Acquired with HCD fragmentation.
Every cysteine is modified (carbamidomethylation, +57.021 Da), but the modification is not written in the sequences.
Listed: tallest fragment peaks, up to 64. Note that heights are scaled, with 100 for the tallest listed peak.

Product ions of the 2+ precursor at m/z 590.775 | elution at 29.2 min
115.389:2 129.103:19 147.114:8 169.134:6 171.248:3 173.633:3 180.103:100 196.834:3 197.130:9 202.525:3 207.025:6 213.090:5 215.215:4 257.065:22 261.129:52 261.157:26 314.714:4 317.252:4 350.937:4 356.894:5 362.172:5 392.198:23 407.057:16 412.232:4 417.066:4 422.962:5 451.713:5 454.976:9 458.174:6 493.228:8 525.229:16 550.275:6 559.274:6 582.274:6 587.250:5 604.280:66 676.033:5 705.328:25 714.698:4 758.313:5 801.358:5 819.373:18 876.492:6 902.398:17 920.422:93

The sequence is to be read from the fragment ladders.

The precursor, m/z 590.775 with charge state 2+, has neutral mass 1179.535 Da.

y series, reading in from the C-terminus, initial value water plus a proton (19.018):
y1 147.114: +128.096 = K
y2 261.157: +114.043 = N
y3 392.198: +131.041 = M
y5 604.280: +212.082 = a gap that fits D + P (order open)
y6 705.328: +101.048 = T
y7 819.373: +114.045 = N
y8 920.422: +101.049 = T
From the last y ion up to MH+: 260.12 = a gap that fits L/I + M(+15.99), or P + Y (order open)

From these steps alone: [260.12]TNT[212.082]MNK.

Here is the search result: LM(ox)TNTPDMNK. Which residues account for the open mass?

The gap of 260.12 is LM(ox), calculated 260.119.
The gap of 212.082 is PD, calculated 212.080.
The whole peptide comes to 1179.526 Da, against 1179.535 measured.

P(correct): 99%
Peaks accounted for:
  920.422 y8
  604.280 y5
  261.129 b2
  261.157 y2
  705.328 y6
  392.198 y3
  129.103 y1-H2O
  819.373 y7
  525.229 y9-H2O^2
  197.130 b2-CH4SO
  147.114 y1
  458.174 internal PDMN
  587.250 y5-NH3
  213.090 internal PD
  451.713 y8-H2O^2
  801.358 y7-H2O